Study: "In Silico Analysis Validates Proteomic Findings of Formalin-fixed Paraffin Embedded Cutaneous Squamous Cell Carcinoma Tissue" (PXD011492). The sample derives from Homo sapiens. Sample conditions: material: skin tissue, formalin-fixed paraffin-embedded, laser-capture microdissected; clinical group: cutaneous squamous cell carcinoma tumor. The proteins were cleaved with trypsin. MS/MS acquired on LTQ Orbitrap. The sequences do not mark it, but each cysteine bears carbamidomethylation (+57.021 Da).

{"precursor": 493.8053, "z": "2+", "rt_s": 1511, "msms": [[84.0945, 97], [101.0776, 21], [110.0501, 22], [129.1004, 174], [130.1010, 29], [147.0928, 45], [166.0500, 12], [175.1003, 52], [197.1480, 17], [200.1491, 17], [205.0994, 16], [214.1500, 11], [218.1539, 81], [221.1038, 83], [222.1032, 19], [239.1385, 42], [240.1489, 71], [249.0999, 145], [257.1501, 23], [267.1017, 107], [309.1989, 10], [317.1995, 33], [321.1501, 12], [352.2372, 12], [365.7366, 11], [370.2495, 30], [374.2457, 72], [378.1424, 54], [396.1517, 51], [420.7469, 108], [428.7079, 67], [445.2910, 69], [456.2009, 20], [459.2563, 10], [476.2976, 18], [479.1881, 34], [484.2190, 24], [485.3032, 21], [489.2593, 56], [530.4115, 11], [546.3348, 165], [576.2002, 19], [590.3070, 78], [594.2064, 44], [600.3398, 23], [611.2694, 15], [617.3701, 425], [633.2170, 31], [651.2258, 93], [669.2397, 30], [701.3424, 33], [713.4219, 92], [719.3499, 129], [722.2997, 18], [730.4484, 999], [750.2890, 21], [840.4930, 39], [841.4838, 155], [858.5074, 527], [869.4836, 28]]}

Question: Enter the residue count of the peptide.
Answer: 9 residues.

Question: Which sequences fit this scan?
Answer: {"KQLATKAAR": 0.99}

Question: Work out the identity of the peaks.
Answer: 317.1995 is y3+; 445.2910 is y4+; 546.3348 is y5+; 617.3701 is y6+; 730.4484 is y7+; 365.7366 is y7++; 858.5074 is y8+; 370.2495 is b3+; 600.3398 is y6-NH3+; 713.4219 is y7-NH3+; 840.4930 is y8-H2O+; 841.4838 is y8-NH3+; 352.2372 is b3-H2O+; 485.3032 is precursor-NH3++

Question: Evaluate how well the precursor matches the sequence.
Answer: From the calculated m/z, 493.8089, an error of -7.3 ppm follows.

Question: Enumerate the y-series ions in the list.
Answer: y3, y4, y5, y6, y7 and y8.

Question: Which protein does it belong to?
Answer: Histone H3.3 (H3-3A, P84243), residues 19 to 27; it is shared, with other genes numbering 4.